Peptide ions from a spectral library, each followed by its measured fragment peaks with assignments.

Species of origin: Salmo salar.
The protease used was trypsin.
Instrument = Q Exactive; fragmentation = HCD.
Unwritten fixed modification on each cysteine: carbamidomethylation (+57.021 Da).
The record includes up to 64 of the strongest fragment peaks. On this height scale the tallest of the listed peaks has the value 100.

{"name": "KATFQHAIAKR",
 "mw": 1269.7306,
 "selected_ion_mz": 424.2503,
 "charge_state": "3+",
 "mz": [101.0714, 109.5642, 110.0713, 110.0784, 120.0809, 129.1021, 145.0970, 147.1124, 155.0805, 155.1179, 165.1023, 175.1188, 183.1127, 196.8697, 200.1392, 209.1032, 221.1280, 249.0983, 276.1354, 302.1493, 303.2142, 326.6846, 334.6790, 348.2194, 348.2564, 348.6762, 357.1887, 374.2497, 403.2408, 403.7354, 415.7310, 418.5751, 468.2627, 470.3061, 485.7812, 487.3357, 536.3063, 558.3715, 559.2869, 562.8165, 563.3150, 571.8226, 572.3282, 591.2900, 633.0761, 695.4306, 713.3635, 823.4816, 970.5416, 1180.1655],
 "i": [13, 5, 100, 10, 36, 82, 6, 10, 5, 14, 10, 53, 6, 6, 8, 9, 20, 10, 6, 11, 9, 6, 9, 31, 6, 21, 20, 33, 17, 21, 6, 20, 8, 6, 14, 50, 25, 58, 14, 9, 10, 30, 30, 7, 6, 43, 6, 21, 7, 7],
 "annotation": ["imm(Q)", "", "imm(H)", "", "imm(F)", "", "", "", "", "", "", "y1", "b2-NH3", "", "b2", "internal HA", "", "", "internal FQ", "", "y2", "", "", "y6 2+", "", "b6-NH3 2+", "b6 2+", "y3", "", "y7-NH3 2+", "", "precursor-NH3 3+", "", "y4-NH3", "y8 2+", "y4", "y9 2+", "y5", "b5-NH3", "y10-H2O 2+", "y10-NH3 2+", "y10 2+", "y10 2+ 13C", "", "", "y6", "b6", "y7", "", ""]}
Confidence: 99%

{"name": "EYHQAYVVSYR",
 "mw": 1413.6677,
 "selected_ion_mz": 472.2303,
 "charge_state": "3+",
 "mz": [101.0715, 107.1130, 110.0716, 119.0495, 129.1023, 130.0862, 136.0651, 136.0757, 147.1125, 156.1023, 158.0923, 171.1491, 175.1191, 183.1131, 199.1073, 199.1443, 201.0867, 201.1232, 206.0932, 223.1074, 227.1028, 235.1438, 251.1026, 262.6465, 266.1250, 270.1814, 292.1331, 301.1342, 321.1563, 337.1603, 338.1815, 338.6399, 374.1626, 382.6712, 384.1626, 389.2513, 390.1766, 408.1888, 412.1618, 425.2142, 429.1858, 430.1779, 479.2662, 488.3091, 500.2219, 507.2591, 524.2827, 540.2179, 545.3416, 558.2288, 606.4184, 611.2589, 623.3516, 629.2666, 656.3600, 674.3862, 727.4120, 745.4200, 764.3303, 774.3098, 792.3325, 844.4880, 958.5233, 1448.3467],
 "i": [3, 3, 18, 5, 8, 5, 3, 100, 7, 4, 12, 83, 37, 20, 21, 35, 6, 19, 6, 18, 17, 3, 8, 4, 11, 4, 5, 5, 8, 4, 8, 4, 4, 9, 3, 4, 4, 6, 10, 60, 8, 7, 8, 3, 4, 4, 72, 22, 24, 7, 3, 26, 24, 19, 3, 14, 3, 65, 4, 5, 7, 4, 7, 4],
 "annotation": ["imm(Q)", "", "imm(H)", "", "", "", "", "imm(Y)", "", "", "y1-NH3", "", "y1", "", "", "", "", "", "", "internal SY-CO", "", "", "internal SY", "y4 2+", "internal HQ", "", "", "", "y2-NH3", "internal HQA", "y2", "", "", "", "", "", "", "y3-NH3", "b3-H2O", "y3", "internal YHQ", "b3", "", "", "internal YHQA", "y4-NH3", "y4", "b4-H2O", "", "b4", "", "b5-H2O", "y5", "b5", "", "", "", "", "", "", "b6", "", "", ""]}
Confidence: 99%

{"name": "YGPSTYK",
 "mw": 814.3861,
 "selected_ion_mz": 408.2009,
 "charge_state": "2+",
 "mz": [104.4208, 105.8117, 116.0707, 119.0498, 120.8623, 127.0508, 127.0874, 129.1027, 130.0866, 136.0760, 136.8427, 147.0447, 147.1134, 148.0761, 155.0816, 157.0975, 167.0821, 175.1205, 185.0930, 193.0976, 221.0920, 237.1243, 250.1191, 265.1201, 268.1310, 272.1740, 286.1420, 292.1660, 298.1591, 310.1767, 316.0959, 316.1332, 325.1530, 329.1953, 334.6445, 336.6985, 411.2256, 421.2085, 431.1929, 460.2181, 480.2484, 488.2110, 498.2553, 595.3080, 597.6620, 652.3311, 784.5707],
 "i": [1, 1, 1, 7, 1, 2, 4, 9, 4, 100, 1, 5, 9, 10, 2, 2, 2, 2, 2, 12, 8, 2, 2, 2, 5, 1, 2, 2, 15, 8, 1, 1, 2, 1, 1, 1, 6, 1, 1, 2, 1, 2, 9, 9, 1, 16, 1],
 "annotation": ["", "", "", "", "", "", "internal GP-CO", "y1-H2O", "y1-NH3", "imm(Y)", "", "", "y1", "", "internal GP", "internal PS-CO", "internal PS-H2O", "", "internal PS", "a2", "b2", "internal TY-CO", "", "internal TY", "internal PST-H2O", "", "internal PST", "y2-H2O", "y5 2+", "y2", "", "", "", "", "", "", "y3", "", "", "", "y4-H2O", "b5-H2O", "y4", "y5", "", "y6", ""]}
Confidence: 99%